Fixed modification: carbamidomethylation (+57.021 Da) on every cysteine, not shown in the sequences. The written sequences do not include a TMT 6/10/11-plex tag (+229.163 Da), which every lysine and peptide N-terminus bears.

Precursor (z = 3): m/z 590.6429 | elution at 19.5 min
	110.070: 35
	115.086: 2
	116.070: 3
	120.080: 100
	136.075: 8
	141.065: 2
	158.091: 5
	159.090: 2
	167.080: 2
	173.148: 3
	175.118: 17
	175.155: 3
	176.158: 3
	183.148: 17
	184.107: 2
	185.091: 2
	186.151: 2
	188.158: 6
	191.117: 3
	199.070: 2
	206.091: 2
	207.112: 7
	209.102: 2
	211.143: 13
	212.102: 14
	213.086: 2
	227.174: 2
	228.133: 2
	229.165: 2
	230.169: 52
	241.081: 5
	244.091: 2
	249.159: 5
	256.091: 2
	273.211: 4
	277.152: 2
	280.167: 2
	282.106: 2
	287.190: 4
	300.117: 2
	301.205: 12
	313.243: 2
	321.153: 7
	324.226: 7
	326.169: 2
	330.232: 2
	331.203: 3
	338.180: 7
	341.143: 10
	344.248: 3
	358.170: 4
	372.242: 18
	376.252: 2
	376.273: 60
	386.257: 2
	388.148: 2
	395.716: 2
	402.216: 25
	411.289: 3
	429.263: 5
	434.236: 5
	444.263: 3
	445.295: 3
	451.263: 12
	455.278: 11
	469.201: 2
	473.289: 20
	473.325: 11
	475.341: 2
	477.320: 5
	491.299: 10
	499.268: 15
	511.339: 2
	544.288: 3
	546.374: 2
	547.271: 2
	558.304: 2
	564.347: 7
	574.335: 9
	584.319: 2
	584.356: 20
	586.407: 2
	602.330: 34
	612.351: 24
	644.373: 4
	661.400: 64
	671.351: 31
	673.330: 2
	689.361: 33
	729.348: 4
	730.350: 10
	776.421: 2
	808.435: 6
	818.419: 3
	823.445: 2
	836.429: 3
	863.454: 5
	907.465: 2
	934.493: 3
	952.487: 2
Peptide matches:
1. AATESFASDPILYR: 99%
Modified residues: only the fixed ones; Formula: C77[13C]4H125N18[15N]O25; Calculated monoisotopic mass: 1768.9199 Da; Error: -7.3 ppm; Measured neutral mass: 1768.907 Da; Order not fixed by the main ion series: none
Ions assigned:
175.118 y1
338.180 y2
451.263 y3
564.347 y4
661.400 y5
331.203 y5 2+
776.421 y6
863.454 y7
934.493 y8
301.205 b1
372.242 b2
473.289 b3
602.330 b4
689.361 b5
836.429 b6
907.465 b7
158.091 y1-NH3
321.153 y2-NH3
434.236 y3-NH3
644.373 y5-NH3
455.278 b3-H2O
584.319 b4-H2O
671.351 b5-H2O
818.419 b6-H2O
273.211 a1
344.248 a2
445.295 a3
574.335 a4
808.435 a6
183.148 internal PI-CO
185.091 internal DP-CO
211.143 internal PI
213.086 internal DP
227.174 internal IL
249.159 internal LY-CO
277.152 internal LY
282.106 internal SDP-H2O
300.117 internal SDP
324.226 internal PIL
326.169 internal DPI
120.080 Imm-F
136.075 Imm-Y
230.169 cleaved tag

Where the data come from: Enzyme used for proteolysis: trypsin. Acquired with HCD fragmentation.